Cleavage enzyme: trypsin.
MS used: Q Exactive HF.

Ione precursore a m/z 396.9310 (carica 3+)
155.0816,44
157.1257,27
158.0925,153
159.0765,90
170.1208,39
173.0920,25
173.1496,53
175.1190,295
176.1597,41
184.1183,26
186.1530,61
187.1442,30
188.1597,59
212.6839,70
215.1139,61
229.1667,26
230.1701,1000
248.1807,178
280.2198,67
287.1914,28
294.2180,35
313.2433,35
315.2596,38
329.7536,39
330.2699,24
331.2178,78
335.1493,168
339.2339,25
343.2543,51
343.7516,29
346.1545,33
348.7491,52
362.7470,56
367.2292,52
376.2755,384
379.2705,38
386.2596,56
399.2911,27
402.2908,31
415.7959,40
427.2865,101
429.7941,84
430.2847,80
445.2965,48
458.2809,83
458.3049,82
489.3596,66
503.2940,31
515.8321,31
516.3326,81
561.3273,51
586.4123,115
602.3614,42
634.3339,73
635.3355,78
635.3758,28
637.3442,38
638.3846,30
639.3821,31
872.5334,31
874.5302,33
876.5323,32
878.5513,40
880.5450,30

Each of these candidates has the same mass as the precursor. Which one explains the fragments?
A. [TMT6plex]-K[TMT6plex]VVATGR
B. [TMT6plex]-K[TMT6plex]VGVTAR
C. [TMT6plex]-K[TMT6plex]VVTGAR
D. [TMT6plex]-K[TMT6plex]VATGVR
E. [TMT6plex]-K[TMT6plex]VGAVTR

Candidate D, [TMT6plex]-K[TMT6plex]VATGVR. Counting the matched b and y ions gives 5 for A, 5 for B, 5 for C, 8 for D and 5 for E.

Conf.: 99%
Interpreted peaks: cleaved tag = 230.17, y1 = 175.12, y1-NH3 = 158.09, b4++ = 429.79, b5++ = 458.30, y6 = 602.36, b3++ = 379.27, b1++ = 294.22, y5 = 503.29, b2++ = 343.75